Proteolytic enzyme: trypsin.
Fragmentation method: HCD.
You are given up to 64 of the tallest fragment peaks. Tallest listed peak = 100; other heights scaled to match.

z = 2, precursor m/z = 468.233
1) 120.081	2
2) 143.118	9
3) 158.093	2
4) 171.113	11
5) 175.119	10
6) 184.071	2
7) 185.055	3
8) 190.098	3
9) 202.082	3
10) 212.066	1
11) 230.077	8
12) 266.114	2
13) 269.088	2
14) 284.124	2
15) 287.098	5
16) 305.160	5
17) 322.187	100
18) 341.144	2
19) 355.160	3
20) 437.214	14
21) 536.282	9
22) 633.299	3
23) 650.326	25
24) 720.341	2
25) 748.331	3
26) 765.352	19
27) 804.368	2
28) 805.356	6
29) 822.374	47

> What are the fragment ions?
175.12: y1
322.19: y2
437.21: y3
536.28: y4
650.33: y5
765.35: y6
822.37: y7
171.11: b2
158.09: y1-NH3
305.16: y2-NH3
633.30: y5-NH3
748.33: y6-NH3
804.37: y7-H2O
143.12: a2
202.08: internal N(+0.98)N-CO
230.08: internal N(+0.98)N
287.10: internal GN(+0.98)N
120.08: Imm-F

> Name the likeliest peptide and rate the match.
1) LGN(+0.98)NVDFR (prob. 0.99)

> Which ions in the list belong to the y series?
y1, y2, y3, y4, y5, y6 and y7.

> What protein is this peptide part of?
Collagen alpha-1(IX) chain (COL9A1, P20849), residues 89 to 96.

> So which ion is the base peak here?
The ion y2 gives the peak at m/z 322.187; it corresponds to the last 2 residues (FR), charge 1+.

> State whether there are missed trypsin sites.
Missed sites: 0.